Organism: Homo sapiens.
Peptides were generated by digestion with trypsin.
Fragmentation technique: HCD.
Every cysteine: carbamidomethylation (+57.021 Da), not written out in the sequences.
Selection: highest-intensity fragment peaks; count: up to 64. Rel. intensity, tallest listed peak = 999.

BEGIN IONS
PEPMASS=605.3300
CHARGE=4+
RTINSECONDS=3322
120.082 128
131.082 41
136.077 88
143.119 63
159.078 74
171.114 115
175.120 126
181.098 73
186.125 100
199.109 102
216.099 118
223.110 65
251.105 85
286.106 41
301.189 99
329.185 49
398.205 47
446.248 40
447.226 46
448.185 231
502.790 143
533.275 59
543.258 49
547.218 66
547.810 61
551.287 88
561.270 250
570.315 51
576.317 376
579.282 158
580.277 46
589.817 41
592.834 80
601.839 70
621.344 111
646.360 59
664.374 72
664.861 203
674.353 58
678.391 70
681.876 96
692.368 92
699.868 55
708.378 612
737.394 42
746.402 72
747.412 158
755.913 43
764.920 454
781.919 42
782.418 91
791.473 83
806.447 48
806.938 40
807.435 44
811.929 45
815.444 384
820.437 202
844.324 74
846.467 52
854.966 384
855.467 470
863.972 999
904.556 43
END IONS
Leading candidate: TGGISYIPTLSSFNLFSSSKRR
Assignment confidence: 99%
Modifications: none | Formula: C108H172N30O33 | Calculated monoisotopic mass: 2417.2703 Da | Mass error: +8.5 ppm | Matched intensity: 74% | Protein: Purine nucleoside phosphorylase LACC1 (LACC1, Q8IV20) | Neutral mass: 2417.291 Da
Assignments: y15^2 (863.97), y12^2 (708.38), y15-H2O^2+i (855.47), y13^2 (764.92), y15-H2O^2 (854.97), y14^2 (815.44), y15^3 (576.32), b6-H2O (561.27), y11^2 (664.86), b6 (579.28), immonium F (120.08), y1 (175.12), b3 (216.10), int. GI (171.11), y10^2 (621.34), int. PT (199.11), a4 (301.19), b7 (692.37), immonium Y (136.08), a6 (551.29), int. SY (251.11), b2 (159.08), int. PT-H2O (181.10), a7 (664.37), int. SY-CO (223.11), int. GI-CO (143.12), y9^2 (547.81), b7-H2O (674.35), y12-NH3^2 (699.87), b4 (329.19), y14-H2O^2 (806.45), b5-H2O (398.21), y14-NH3^2+i (807.44), y13-H2O^2 (755.91), a2 (131.08), y14-NH3^2 (806.94)